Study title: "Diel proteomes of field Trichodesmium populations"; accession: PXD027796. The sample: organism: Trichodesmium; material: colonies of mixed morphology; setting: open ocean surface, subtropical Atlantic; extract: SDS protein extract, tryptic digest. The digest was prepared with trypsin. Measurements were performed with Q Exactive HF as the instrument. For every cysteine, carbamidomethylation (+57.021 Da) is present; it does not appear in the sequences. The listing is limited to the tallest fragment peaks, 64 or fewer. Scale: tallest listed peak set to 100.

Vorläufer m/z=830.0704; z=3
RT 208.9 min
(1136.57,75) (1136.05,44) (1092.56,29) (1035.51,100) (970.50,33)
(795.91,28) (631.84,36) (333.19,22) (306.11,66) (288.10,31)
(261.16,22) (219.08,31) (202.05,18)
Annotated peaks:
y3 +ASR: 333.19
y11²⁺: 631.84
y14²⁺ +VND: 795.91
y18²⁺: 1035.51
b2 +AM[Oxidation]: 219.08
b3 +S: 306.11
b3-H2O: 288.10
int IF: 261.16
Putative IDs:
  AM[Oxidation]SIMNSFVNDIFERIAAEASR [good, 90%]
Formula: C106H170N30O35S2 | Cleavages seen: 6 of 21 | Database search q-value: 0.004 | Order not shown by the fragments: A1-M2, M5-F8, V9-D11, I12-E19, A20-R22